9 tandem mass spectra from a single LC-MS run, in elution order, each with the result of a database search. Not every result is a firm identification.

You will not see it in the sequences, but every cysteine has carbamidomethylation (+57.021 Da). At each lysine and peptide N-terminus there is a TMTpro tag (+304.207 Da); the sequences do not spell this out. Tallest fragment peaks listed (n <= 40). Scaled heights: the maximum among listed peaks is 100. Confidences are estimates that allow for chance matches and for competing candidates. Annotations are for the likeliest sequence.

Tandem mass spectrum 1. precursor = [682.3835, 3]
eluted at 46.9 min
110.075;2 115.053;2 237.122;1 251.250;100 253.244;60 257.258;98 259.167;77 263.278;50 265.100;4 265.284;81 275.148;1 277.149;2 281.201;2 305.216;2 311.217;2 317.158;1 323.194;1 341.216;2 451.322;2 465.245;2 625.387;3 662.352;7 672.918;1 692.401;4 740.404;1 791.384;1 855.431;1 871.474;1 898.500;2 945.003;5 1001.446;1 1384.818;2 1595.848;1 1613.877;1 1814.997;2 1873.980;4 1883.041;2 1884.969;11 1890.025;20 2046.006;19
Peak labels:
y1	451.322
y3	625.387
y4	740.404
y8^2+	692.401
b3	662.352
y10-17	1595.848
b6-18	855.431
whole tag	305.216
ID: QNDGPGKDSSK
Estimated confidence: 90%
Not ruled out: none

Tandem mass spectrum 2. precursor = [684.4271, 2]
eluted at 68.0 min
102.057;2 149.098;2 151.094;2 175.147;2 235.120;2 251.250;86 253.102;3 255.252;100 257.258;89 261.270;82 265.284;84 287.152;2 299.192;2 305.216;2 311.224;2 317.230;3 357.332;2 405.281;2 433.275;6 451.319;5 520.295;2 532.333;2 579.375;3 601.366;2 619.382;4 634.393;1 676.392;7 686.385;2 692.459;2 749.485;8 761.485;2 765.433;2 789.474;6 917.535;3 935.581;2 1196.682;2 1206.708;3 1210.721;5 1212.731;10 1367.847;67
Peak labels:
y1	451.319
y2	579.375
y3	692.459
y4	749.485
y6	935.581
b1	433.275
b2	520.295
b4	676.392
b5	789.474
b6	917.535
b3-18	601.366
a1	405.281
a5	761.485
precursor	1367.847
whole tag	305.216
ID: QSVGIQK
Estimated confidence: 90%
Not ruled out: none

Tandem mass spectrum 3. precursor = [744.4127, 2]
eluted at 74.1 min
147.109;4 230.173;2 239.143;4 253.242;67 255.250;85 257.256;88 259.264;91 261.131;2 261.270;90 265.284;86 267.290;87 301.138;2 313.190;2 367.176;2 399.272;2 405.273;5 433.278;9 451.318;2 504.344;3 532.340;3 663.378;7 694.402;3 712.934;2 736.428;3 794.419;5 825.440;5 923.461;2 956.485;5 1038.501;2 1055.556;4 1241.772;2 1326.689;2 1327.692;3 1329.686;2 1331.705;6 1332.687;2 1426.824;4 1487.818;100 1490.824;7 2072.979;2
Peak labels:
y1	451.318
y3	694.402
y4	825.440
y5	956.485
y6	1055.556
b2	532.340
b3	663.378
b4	794.419
b5	923.461
a1	405.273
a2	504.344
precursor	1487.818
ID: QVMMENK
Estimated confidence: 90%
Not ruled out: none

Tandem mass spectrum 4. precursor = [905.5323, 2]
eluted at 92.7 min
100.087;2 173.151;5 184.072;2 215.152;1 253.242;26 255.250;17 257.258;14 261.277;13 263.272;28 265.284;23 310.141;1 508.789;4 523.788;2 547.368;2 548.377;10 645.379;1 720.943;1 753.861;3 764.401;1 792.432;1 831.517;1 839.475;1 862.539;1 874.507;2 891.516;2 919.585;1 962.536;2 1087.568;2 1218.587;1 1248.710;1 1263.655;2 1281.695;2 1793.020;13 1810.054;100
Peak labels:
y2	548.377
y9	1248.710
b5	792.432
b6	891.516
b7	962.536
b4-18	645.379
precursor	1810.054
ID: LGSTEVANSVPK
Estimated confidence: 90%
Not ruled out: none

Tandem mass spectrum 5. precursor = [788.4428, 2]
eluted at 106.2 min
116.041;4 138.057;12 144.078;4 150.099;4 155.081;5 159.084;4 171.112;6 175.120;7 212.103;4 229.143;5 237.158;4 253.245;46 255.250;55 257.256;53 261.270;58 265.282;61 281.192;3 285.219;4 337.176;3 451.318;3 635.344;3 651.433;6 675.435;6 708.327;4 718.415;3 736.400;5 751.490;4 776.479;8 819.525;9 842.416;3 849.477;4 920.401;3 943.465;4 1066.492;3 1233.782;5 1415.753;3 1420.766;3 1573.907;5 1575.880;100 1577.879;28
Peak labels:
y1	175.120
precursor	1575.880
ID: AVAALMTNPEVR
Estimated confidence: 60%
Not ruled out: none of these (40%)
Probable second peptide in the scan: GCITIIGGGDTATCCAK, 3+, precursor 788.40. Ions: y1 451.318, b4 736.400, y4 842.416, b5 849.477, y5 943.465

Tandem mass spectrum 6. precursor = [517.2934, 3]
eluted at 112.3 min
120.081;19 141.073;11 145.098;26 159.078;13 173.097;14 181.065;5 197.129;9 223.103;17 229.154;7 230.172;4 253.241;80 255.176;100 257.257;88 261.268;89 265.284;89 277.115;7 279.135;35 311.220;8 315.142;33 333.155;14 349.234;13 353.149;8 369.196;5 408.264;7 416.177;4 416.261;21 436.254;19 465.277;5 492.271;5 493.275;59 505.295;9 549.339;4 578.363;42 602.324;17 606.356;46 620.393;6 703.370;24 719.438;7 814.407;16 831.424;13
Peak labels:
y3	416.261
y5	602.324
y6	703.370
y7	831.424
b1	436.254
b2	493.275
b3	606.356
b4	719.438
y7-17	814.407
a1	408.264
a2	465.277
a3	578.363
QTAD internal	416.177
ID: MGLIQTADQLR
Estimated confidence: 99%
Not ruled out: none

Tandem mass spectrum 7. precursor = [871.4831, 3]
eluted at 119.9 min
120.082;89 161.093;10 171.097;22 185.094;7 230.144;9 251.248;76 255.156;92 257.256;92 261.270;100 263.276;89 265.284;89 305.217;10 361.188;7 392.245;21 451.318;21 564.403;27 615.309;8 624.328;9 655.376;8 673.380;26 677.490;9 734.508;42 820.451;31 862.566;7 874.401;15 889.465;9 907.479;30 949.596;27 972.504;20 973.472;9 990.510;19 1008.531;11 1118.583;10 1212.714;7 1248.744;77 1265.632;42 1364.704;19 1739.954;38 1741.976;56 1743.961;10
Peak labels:
y1	451.318
y2	564.403
y3	677.490
y4	734.508
y5	862.566
y6	949.596
y9	1248.744
b1	392.245
b4	673.380
b5	820.451
b6	907.479
b7	1008.531
b9	1265.632
b10	1364.704
b4-18	655.376
b6-18	889.465
b7-18	990.510
b8-18	1118.583
imm(F)	120.082
ID: SPPSFSTQEVPTTSQGLLK
Estimated confidence: 99%
Not ruled out: none

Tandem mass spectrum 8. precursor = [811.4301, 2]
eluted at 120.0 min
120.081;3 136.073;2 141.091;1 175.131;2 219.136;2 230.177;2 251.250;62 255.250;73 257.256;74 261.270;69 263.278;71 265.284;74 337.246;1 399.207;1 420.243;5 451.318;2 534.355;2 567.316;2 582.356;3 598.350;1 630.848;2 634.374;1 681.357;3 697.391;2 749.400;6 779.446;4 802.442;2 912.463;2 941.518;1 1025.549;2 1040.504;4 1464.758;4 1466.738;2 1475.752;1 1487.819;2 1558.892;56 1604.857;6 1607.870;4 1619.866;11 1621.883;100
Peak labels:
y1	451.318
y2	582.356
y3	697.391
y5	941.518
b1	420.243
b2	567.316
b3	681.357
b6	1040.504
precursor-18^2+	802.442
imm(F)	120.081
ID: DFNMIDMK
Estimated confidence: 90%
Not ruled out: none

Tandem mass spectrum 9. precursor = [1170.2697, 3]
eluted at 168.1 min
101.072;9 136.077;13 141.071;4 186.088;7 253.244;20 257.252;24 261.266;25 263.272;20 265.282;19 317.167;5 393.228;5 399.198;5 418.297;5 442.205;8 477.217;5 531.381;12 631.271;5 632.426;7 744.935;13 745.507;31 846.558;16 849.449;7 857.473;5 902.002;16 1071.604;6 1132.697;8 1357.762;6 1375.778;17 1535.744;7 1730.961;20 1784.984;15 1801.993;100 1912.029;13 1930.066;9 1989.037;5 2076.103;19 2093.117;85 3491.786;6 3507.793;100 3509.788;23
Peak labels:
b1	418.297
b5-17	857.473
imm(Q)	101.072
ID: LQEAQEELAGLQQQWRAQLEEQASQHR
Estimated confidence: 55%
Not ruled out: none of these (45%)

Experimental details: The sample under study is from Cricetulus griseus. Experimental condition: run type: fraction series; strain: CHO-K1 GS; material: cells; extract: tryptic peptides, high pH reversed-phase fraction; fraction: fraction 3. Enzyme used for proteolysis: trypsin. Instrument for these spectra: timsTOF Pro.